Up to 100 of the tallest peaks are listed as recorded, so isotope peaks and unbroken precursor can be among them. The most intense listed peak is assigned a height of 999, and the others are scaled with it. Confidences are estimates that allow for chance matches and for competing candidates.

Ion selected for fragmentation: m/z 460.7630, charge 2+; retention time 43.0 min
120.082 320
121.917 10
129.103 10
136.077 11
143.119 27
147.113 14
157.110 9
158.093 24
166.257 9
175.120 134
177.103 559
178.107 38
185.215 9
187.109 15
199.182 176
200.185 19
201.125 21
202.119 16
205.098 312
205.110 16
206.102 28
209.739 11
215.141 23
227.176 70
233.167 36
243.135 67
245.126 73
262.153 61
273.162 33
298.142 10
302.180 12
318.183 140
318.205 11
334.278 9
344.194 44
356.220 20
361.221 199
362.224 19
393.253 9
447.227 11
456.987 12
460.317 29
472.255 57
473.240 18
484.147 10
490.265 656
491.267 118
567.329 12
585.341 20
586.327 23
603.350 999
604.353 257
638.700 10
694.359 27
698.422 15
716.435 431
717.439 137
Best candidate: GFIIEVSR
Chance of being right: 99%
Formula: C42H69N11O12
Monoisotopic mass: 919.5127 Da
Error: -1.4 ppm
Explained intensity: 93%
Bonds covered: 6 of 7
From protein: Protein ERGIC-53 (LOC113500159, A0A7E5W8Y5)
Position in protein: 406-413
Protein's organism: Trichoplusia ni
Peak identities:
ion	m/z
imm. F	120.082
y(1)-18	157.110
y(1)-17	158.093
y(1)	175.120
a(2)	177.103
a(2) M+1	178.107
internal-VS	187.109
internal-II-28	199.182
internal-II-28 M+1	200.185
b(2)	205.098
b(2) M+1	206.102
internal-IE-28	215.141
internal-II	227.176
internal-IE	243.135
y(2)-17	245.126
y(2)	262.153
y(5)^2+	302.180
b(3)	318.183
y(3)-17	344.194
internal-IIE	356.220
y(3)	361.221
y(3) M+1	362.224
y(4)-18	472.255
y(4)-17	473.240
y(4)	490.265
y(4) M+1	491.267
y(5)-18	585.341
y(5)-17	586.327
y(5)	603.350
y(5) M+1	604.353
y(6)-18	698.422
y(6)	716.435
y(6) M+1	717.439

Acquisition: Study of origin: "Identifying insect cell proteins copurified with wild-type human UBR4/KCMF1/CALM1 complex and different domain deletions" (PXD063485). Organism: Trichoplusia ni. Recorded for this sample: strain: High Five cells; material: purified recombinant human UBR4/KCMF1/CALM1 complex with copurified insect proteins; extract: HisTrap affinity and size-exclusion purification. Proteolysis was carried out with trypsin. Tandem mass spectra were obtained on Orbitrap Exploris 480 by means of HCD fragmentation.